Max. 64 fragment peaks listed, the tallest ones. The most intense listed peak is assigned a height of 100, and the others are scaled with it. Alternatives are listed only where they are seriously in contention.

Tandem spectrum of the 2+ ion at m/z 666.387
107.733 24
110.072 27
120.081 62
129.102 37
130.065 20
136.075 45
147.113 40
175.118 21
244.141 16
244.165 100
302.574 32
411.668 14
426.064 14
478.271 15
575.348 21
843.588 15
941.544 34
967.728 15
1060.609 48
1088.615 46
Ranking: {"SRIEALLASFPK": "90%"}
Elemental formula: C61H102N16O17
Calculated monoisotopic mass: 1330.7609 Da
From protein: Coatomer subunit delta (ASPBRDRAFT_39296, A0A1L9UR04)
Protein positions: 27-38
Order taken from the database: S1-R2, I3-A8
Assigned peaks:
147.11	y1
244.17	y2
478.27	y4
244.14	b2
941.54	b9
1088.62	b10
129.10	y1-H2O
120.08	imm. F

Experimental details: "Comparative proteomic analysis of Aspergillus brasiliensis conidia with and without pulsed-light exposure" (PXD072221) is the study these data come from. Origin (species): Aspergillus brasiliensis CBS 101740. The digestion used trypsin. Source instrument: Q Exactive HF.